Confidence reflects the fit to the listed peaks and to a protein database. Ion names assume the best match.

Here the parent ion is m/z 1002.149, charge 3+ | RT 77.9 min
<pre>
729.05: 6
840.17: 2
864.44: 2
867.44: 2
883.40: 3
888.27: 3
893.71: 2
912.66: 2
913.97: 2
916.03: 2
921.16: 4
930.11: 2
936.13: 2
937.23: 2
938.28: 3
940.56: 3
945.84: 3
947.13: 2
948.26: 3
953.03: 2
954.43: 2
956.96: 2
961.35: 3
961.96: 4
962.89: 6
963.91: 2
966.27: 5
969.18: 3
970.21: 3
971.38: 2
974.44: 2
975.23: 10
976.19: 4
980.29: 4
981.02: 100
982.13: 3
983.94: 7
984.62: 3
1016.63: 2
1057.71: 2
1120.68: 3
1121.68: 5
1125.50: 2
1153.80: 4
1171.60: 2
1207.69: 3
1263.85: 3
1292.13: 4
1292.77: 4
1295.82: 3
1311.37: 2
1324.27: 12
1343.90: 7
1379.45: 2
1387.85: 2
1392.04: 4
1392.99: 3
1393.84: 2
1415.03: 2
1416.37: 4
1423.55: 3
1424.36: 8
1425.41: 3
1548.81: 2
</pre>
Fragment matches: none made
First choice: unassigned

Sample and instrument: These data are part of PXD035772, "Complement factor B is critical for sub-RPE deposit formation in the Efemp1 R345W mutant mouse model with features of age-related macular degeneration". The sample was obtained from Mus musculus. Protein cleavage by trypsin. Spectra were recorded on Orbitrap Fusion Lumos using CID fragmentation. Expect fragment mass errors of up to 0.5 m/z.